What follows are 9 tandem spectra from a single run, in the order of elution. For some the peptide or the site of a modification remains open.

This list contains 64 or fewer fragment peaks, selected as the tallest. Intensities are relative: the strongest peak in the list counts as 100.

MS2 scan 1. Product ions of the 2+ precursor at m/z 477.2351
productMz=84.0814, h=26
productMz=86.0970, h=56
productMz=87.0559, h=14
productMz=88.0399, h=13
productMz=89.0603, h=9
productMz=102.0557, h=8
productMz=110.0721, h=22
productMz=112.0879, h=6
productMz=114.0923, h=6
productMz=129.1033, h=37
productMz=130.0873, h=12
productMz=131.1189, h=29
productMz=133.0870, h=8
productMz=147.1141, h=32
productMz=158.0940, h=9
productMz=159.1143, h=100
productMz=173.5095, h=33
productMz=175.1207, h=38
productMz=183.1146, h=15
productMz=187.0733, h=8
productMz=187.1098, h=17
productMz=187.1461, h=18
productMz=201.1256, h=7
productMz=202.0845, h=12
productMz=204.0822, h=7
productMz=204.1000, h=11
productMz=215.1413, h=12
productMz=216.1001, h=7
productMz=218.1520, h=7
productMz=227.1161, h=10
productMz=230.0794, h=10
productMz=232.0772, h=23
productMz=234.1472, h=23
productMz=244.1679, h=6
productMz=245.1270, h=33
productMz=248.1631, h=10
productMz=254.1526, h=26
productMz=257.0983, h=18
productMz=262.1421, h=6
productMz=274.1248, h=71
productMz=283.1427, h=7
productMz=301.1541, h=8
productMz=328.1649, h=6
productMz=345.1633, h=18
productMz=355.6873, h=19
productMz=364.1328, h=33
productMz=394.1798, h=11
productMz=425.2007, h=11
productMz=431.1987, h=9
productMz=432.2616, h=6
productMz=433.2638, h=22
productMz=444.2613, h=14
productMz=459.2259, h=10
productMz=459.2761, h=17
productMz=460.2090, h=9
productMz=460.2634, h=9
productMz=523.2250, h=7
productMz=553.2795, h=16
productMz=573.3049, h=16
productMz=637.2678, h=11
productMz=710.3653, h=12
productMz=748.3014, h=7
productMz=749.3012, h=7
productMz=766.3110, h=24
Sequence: NEHETAPR (65%); anything else (35%)
Labelled peaks: {"y1": 175.1207, "y4": 444.2613, "y5": 573.3049, "y6": 710.3653, "y6^2": 355.6873, "y1-NH3": 158.0940, "b3-NH3": 364.1328, "a1": 87.0559, "a2": 216.1001, "immonium E": 102.0557, "immonium H": 110.0721, "immonium R-NH3": 112.0879}

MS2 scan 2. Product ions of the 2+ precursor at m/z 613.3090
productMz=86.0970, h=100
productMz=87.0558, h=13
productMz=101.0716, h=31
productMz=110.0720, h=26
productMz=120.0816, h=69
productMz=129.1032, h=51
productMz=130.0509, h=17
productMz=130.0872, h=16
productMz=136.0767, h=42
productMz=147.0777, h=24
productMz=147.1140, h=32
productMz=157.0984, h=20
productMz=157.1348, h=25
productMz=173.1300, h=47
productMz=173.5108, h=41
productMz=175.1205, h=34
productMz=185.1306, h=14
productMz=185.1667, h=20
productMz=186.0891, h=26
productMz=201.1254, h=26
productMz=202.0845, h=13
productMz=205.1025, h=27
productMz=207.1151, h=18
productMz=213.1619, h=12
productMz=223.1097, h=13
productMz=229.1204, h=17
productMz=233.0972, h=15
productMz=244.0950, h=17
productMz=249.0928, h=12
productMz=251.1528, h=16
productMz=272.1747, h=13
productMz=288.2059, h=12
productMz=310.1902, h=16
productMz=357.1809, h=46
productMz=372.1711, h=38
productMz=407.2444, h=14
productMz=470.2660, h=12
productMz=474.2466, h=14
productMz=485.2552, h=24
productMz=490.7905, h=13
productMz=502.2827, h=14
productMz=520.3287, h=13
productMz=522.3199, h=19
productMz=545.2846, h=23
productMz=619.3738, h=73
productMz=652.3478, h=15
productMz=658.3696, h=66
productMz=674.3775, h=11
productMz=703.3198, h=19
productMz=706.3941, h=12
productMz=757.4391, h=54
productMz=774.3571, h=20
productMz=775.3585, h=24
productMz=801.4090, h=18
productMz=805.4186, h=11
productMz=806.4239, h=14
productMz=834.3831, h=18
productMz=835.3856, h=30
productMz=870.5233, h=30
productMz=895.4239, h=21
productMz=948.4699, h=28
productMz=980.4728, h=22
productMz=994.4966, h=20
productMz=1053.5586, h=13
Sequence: HLGVIGEC[Carbamidomethyl]NVQ (85%); anything else (15%)
Modified residues: carbamidomethylation on C8
Formula: C51H84N16O17S
Precursor error: +9.2 ppm
Protein match: Carbamoyl phosphate synthase arginine-specific large chain (CPA2, P03965)
Species: Saccharomyces cerevisiae
Specificity: one end was not made by the enzyme
Labelled peaks: {"y1": 147.0777, "b2": 251.1528, "b4": 407.2444, "b5": 520.3287, "b7": 706.3941, "b9": 980.4728, "y1-NH3": 130.0509, "y2-NH3": 229.1204, "immonium L/I": 86.0970, "immonium N": 87.0558, "immonium Q": 101.0716, "immonium H": 110.0720}

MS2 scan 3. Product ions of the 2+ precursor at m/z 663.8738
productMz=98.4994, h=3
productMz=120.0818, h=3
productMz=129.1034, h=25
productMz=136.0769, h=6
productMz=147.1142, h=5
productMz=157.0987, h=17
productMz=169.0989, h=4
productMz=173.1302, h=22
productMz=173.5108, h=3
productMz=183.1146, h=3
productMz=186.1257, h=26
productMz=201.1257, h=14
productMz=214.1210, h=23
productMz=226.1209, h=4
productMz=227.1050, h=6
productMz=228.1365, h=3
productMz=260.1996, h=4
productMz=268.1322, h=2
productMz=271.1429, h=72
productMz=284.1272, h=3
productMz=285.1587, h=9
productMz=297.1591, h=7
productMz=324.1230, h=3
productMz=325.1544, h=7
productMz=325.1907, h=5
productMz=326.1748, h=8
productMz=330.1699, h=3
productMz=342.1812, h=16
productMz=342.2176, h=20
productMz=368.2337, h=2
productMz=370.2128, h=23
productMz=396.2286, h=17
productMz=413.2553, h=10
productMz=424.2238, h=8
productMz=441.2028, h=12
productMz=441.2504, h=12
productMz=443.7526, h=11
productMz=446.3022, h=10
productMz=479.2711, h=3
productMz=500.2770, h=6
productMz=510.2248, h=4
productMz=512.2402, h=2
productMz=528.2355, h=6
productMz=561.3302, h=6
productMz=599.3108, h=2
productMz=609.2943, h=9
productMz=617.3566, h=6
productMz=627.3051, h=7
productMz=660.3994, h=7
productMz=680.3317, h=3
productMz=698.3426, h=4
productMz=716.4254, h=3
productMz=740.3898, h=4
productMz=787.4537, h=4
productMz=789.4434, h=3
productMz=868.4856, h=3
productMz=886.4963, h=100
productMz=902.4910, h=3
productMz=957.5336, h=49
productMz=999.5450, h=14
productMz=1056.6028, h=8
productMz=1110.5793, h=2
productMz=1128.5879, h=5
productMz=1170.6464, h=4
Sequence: GVNVAPEVDSVLK (99%)
Modified residues: none
Formula: C58H99N15O20
Precursor error: +10.5 ppm
Protein match: Glucose-6-phosphate isomerase (PGI1, P12709)
Species: Saccharomyces cerevisiae
Specificity: one end was not made by the enzyme
Labelled peaks: {"y1": 147.1142, "y2": 260.1996, "y4": 446.3022, "y5": 561.3302, "y6": 660.3994, "y7": 789.4434, "y8": 886.4963, "y8^2": 443.7526, "y9": 957.5336, "y9^2": 479.2711, "y10": 1056.6028, "y11": 1170.6464, "b2": 157.0987, "b3": 271.1429, "b4": 370.2128, "b5": 441.2504, "y8-H2O": 868.4856, "b5-NH3": 424.2238, "a2": 129.1034, "a4": 342.2176, "a5": 413.2553, "internal AP": 169.0989, "internal VN-CO": 186.1257, "internal VN": 214.1210, "internal PE": 227.1050, "internal NVA": 285.1587, "internal PEV": 326.1748, "internal PEVD": 441.2028, "internal PEVDS": 528.2355, "internal PEVDSV": 627.3051}

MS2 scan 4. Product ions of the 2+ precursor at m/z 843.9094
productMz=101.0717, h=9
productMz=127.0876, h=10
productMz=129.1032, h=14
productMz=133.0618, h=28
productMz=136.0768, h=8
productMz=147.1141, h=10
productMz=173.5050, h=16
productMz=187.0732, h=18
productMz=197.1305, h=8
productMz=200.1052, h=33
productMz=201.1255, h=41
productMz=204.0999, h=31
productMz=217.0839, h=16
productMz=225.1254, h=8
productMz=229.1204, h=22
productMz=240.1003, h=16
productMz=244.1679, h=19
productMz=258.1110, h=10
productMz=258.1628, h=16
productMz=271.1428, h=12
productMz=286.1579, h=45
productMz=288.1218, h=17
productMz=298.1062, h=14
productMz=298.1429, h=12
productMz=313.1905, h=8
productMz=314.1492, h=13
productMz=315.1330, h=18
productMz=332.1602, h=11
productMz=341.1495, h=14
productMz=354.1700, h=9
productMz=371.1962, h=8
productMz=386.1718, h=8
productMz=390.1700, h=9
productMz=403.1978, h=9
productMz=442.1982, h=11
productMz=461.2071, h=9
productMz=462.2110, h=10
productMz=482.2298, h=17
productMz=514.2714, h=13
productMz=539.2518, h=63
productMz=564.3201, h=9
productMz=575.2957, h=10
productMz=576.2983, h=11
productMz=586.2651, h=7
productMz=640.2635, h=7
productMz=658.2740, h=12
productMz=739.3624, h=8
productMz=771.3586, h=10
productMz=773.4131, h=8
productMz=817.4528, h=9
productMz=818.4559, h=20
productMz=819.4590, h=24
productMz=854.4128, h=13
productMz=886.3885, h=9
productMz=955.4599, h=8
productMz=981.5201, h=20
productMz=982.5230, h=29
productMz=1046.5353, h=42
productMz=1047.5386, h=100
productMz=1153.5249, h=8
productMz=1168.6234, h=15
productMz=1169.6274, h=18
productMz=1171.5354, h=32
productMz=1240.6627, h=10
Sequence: VWLDPNETSEIAQAN (99%)
Modified residues: none
Formula: C73H111N19O27
Precursor error: +8.6 ppm
Protein match: Large ribosomal subunit protein eL19A (RPL19A, P0CX82)
Species: Saccharomyces cerevisiae
Specificity: one end was not made by the enzyme
Labelled peaks: {"y1": 133.0618, "y2": 204.0999, "y3": 332.1602, "y4": 403.1978, "b2": 286.1579, "b4": 514.2714, "b7": 854.4128, "b8": 955.4599, "b10": 1171.5354, "y2-NH3": 187.0732, "y3-H2O": 314.1492, "y3-NH3": 315.1330, "y4-NH3": 386.1718, "b10-H2O": 1153.5249, "a2": 258.1628, "internal AQA": 271.1428, "internal IAQ": 313.1905, "internal PNE": 341.1495, "internal PNET": 442.1982, "internal PNETSE": 658.2740, "immonium Q": 101.0717}

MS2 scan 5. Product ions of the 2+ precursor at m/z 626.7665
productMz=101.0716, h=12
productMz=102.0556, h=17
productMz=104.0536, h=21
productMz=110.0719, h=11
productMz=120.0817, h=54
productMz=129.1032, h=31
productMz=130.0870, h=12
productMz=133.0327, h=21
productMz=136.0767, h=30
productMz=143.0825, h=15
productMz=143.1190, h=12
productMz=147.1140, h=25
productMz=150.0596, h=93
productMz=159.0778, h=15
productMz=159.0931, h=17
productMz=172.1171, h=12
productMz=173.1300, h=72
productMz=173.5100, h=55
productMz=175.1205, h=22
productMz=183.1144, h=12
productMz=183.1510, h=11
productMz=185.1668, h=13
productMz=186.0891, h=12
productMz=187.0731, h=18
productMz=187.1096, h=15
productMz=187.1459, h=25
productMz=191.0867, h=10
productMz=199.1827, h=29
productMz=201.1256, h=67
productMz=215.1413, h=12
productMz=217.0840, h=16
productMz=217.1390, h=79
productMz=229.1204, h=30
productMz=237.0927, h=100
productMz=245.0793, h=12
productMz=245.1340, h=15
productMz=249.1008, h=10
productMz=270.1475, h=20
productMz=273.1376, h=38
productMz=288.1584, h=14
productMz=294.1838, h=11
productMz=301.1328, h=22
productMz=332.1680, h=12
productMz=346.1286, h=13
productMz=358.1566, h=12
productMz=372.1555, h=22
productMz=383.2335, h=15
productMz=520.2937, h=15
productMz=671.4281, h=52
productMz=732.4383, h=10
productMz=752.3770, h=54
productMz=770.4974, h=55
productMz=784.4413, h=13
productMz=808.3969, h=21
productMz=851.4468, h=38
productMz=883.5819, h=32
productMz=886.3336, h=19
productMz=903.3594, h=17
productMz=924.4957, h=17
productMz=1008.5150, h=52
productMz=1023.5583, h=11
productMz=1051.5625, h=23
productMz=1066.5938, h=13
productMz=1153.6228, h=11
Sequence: NWGAETDELSM (99%)
Modified residues: none
Formula: C52H77N13O21S
Precursor error: +8.5 ppm
Protein match: Small ribosomal subunit protein eS12 (RPS12, P48589)
Species: Saccharomyces cerevisiae
Specificity: one end was not made by the enzyme
Labelled peaks: {"y1": 150.0596, "y2": 237.0927, "b2": 301.1328, "b3": 358.1566, "b8": 903.3594, "y3-H2O": 332.1680, "b8-NH3": 886.3336, "a2": 273.1376, "internal ETD": 346.1286, "immonium E": 102.0556, "immonium M": 104.0536, "immonium W": 159.0931}

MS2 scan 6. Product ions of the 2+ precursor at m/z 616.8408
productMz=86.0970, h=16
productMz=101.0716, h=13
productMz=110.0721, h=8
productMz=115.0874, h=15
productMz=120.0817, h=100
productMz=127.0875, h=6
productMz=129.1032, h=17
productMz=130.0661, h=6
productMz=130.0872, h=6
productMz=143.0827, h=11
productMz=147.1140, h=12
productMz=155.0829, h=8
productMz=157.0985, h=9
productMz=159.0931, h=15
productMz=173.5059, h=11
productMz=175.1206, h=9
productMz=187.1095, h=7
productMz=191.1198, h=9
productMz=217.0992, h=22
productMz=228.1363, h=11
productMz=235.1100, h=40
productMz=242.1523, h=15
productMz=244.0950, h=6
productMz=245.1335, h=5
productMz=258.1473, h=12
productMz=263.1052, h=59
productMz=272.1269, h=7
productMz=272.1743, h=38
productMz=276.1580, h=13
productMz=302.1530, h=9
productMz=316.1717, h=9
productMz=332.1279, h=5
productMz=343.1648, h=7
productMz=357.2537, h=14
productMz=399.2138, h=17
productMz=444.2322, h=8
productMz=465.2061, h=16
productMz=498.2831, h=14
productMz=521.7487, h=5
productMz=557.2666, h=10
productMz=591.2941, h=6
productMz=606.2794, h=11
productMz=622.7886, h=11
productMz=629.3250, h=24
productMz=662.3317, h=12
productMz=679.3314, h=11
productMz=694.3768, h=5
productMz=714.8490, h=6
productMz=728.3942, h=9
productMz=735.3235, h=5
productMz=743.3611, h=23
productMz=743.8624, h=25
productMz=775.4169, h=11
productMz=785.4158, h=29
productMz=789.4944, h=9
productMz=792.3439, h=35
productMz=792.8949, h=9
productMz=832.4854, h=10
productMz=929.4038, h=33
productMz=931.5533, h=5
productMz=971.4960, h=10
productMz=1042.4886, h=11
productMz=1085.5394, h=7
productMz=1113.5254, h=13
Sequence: GVSTLIAGFDPR (75%); anything else (25%)
Labelled peaks: {"y1": 175.1206, "y2": 272.1743, "y5": 591.2941, "y6": 662.3317, "y7": 775.4169, "b2": 157.0985, "a2": 129.1032, "internal IAG": 242.1523, "immonium L/I": 86.0970, "immonium F": 120.0817}

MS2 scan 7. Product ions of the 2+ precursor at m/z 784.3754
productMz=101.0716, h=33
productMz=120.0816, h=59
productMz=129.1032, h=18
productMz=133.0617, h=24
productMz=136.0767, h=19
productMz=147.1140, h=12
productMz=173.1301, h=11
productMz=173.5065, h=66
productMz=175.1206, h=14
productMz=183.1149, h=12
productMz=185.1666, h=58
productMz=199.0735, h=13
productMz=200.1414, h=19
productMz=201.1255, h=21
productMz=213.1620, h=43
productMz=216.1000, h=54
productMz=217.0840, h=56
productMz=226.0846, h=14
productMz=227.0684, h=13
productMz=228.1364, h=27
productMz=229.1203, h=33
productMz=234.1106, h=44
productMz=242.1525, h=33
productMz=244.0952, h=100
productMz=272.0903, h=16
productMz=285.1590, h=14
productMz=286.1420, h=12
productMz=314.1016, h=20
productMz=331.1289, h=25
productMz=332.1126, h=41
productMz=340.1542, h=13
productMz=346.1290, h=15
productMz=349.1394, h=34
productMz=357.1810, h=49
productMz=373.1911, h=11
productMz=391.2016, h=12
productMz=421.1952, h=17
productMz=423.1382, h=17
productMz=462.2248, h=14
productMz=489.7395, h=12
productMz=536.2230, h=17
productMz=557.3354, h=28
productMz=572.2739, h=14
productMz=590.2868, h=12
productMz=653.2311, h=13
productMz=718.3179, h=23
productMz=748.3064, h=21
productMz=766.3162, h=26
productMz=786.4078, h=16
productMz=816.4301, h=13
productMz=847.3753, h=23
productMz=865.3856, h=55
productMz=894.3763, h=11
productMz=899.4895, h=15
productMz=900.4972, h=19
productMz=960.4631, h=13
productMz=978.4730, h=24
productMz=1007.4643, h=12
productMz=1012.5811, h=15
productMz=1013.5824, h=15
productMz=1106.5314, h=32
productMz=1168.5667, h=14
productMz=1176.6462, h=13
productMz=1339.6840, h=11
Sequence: IVTEDC[Carbamidomethyl]FLQIDQS (99%)
Modified residues: carbamidomethylation on C6
Formula: C67H106N16O25S
Precursor error: +8.1 ppm
Specificity: one end was not made by the enzyme
Labelled peaks: {"y2": 234.1106, "y3": 349.1394, "y4": 462.2248, "y5": 590.2868, "b2": 213.1620, "b6": 718.3179, "b7": 865.3856, "b8": 978.4730, "b9": 1106.5314, "y2-H2O": 216.1000, "y2-NH3": 217.0840, "y3-H2O": 331.1289, "y3-NH3": 332.1126, "y5-H2O": 572.2739, "b7-H2O": 847.3753, "b8-H2O": 960.4631, "a2": 185.1666, "internal TED": 346.1290, "internal QID": 357.1810, "internal C[Carbamidomethyl]FL": 421.1952, "internal DC[Carbamidomethyl]F": 423.1382, "internal DC[Carbamidomethyl]FL": 536.2230, "immonium Q": 101.0716, "immonium F": 120.0816}

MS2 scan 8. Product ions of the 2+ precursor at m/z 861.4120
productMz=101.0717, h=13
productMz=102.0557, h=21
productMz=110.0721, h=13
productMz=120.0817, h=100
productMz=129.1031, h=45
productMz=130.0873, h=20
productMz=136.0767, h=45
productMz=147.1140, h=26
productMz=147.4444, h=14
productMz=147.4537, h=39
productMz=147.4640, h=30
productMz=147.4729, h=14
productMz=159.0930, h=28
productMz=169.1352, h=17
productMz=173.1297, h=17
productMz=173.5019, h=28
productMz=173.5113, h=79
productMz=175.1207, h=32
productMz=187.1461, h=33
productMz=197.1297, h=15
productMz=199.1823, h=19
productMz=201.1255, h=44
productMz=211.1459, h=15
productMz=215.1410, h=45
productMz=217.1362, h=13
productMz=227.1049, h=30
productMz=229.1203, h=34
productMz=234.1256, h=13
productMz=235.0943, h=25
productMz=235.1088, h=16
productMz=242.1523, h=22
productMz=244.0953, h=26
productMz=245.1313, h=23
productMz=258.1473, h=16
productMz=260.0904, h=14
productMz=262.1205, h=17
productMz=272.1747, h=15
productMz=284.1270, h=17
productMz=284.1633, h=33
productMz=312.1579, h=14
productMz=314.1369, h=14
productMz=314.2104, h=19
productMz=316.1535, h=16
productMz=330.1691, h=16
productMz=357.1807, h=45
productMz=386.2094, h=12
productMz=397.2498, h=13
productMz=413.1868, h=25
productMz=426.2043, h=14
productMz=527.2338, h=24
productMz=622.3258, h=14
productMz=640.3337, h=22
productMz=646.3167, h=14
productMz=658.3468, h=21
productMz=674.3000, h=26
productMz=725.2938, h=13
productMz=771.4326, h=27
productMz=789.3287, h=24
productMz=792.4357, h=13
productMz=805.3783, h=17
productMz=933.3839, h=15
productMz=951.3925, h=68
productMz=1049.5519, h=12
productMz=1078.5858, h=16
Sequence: ITSIDQLPEWNFDGS (80%); anything else (20%)
Labelled peaks: {"y6": 725.2938, "y8": 951.3925, "b2": 215.1410, "b6": 658.3468, "b7": 771.4326, "y3-H2O": 260.0904, "y8-H2O": 933.3839, "b2-H2O": 197.1297, "b3-H2O": 284.1633, "b4-H2O": 397.2498, "b6-H2O": 640.3337, "a2": 187.1461, "internal SID": 316.1535, "internal IDQ": 357.1807, "internal PEW": 413.1868, "internal PEWN": 527.2338, "internal PEWNF": 674.3000, "internal PEWNFD": 789.3287, "immonium Q": 101.0717, "immonium E": 102.0557, "immonium F": 120.0817, "immonium W": 159.0930}

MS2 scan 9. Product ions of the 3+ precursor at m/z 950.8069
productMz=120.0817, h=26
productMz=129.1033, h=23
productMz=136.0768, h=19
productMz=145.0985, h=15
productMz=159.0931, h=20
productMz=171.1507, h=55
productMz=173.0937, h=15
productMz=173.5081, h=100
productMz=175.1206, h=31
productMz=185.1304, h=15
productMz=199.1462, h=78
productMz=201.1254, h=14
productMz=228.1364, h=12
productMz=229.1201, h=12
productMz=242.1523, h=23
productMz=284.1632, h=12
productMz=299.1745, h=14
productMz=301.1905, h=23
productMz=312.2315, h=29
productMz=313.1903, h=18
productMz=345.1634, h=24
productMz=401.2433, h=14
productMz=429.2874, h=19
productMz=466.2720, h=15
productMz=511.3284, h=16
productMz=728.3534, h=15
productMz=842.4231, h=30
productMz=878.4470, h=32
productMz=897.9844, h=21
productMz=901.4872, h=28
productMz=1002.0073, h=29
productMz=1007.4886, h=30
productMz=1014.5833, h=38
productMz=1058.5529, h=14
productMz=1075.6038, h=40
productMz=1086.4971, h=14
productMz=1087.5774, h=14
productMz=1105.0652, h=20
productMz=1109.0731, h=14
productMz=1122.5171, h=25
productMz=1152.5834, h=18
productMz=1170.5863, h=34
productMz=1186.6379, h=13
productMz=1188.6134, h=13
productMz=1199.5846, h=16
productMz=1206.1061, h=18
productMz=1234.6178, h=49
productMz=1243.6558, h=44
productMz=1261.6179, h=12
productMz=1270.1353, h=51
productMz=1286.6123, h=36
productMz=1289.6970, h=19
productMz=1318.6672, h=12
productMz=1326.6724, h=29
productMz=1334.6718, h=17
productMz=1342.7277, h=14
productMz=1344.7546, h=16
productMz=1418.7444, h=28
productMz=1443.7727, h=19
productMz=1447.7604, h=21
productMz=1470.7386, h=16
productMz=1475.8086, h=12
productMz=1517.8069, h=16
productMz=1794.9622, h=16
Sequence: TASSEASTLGALQYALSLDEPSHSWTK (90%)
Modified residues: none
Formula: C124H192N32O45
Precursor error: +9.4 ppm
Protein match: Biotin synthase, mitochondrial (BIO2, P32451)
Species: Saccharomyces cerevisiae
Specificity: one end was not made by the enzyme
Labelled peaks: {"y7": 842.4231, "y9": 1086.4971, "y10": 1199.5846, "y11": 1286.6123, "y13": 1470.7386, "y18^2": 1002.0073, "y19^2": 1058.5529, "y20^2": 1109.0731, "y21^2": 1152.5834, "b2": 173.0937, "y1-H2O": 129.1033, "a2": 145.0985, "immonium Y": 136.0768, "immonium W": 159.0931}

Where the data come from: The sample was sourced from Saccharomyces cerevisiae. Yeast OrthoRep populations carrying the Arabidopsis methionine synthases AtMS1 or AtMS2 were continuously evolved under rising selenomethionine in methionine-free medium. Label-free untargeted proteomics compared evolved with unevolved (starter) populations of each enzyme to assess target enzyme abundance and host methionine metabolic adaptation. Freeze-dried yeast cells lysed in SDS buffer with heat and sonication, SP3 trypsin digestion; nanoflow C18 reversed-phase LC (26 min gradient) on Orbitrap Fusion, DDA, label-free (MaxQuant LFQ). Experimental condition: method: nano C18 LC, Orbitrap Fusion DDA, label-free. Enzyme used for proteolysis: trypsin. MS/MS fragmentation: HCD.